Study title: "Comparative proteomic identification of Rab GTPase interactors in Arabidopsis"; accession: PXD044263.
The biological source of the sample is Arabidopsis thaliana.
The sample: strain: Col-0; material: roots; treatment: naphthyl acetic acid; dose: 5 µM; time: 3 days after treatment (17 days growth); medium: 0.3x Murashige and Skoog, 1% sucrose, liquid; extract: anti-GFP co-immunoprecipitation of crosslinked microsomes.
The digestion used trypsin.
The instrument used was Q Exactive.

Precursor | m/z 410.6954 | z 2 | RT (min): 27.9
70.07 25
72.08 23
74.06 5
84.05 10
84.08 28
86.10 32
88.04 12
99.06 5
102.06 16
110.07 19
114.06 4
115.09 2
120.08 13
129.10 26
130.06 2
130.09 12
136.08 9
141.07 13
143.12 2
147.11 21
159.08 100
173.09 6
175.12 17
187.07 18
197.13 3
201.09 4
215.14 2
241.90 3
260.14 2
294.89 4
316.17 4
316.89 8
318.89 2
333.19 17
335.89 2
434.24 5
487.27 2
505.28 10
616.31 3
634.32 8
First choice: DAEATWK
Confidence: near certain, 99%
Other candidates: n/a
Chemical formula: C36H53N9O13; Monoisotopic mass: 819.3763 Da; Matched intensity: 39%; Bond coverage: 5 of 6; Observed mass: 819.376 Da; Residues whose order the peaks leave open: D1-A2
Fragment ions: 84.08 Imm-K-NH3, 129.10 y1-H2O, 147.11 y1, 187.07 b2, 333.19 y2, 102.06 Imm-E, 88.04 a1, 130.09 y1-NH3, 505.28 y4, 84.05 Imm-E-H2O, 634.32 y5, 434.24 y3, 74.06 Imm-T, 316.17 y2-NH3, 616.31 y5-H2O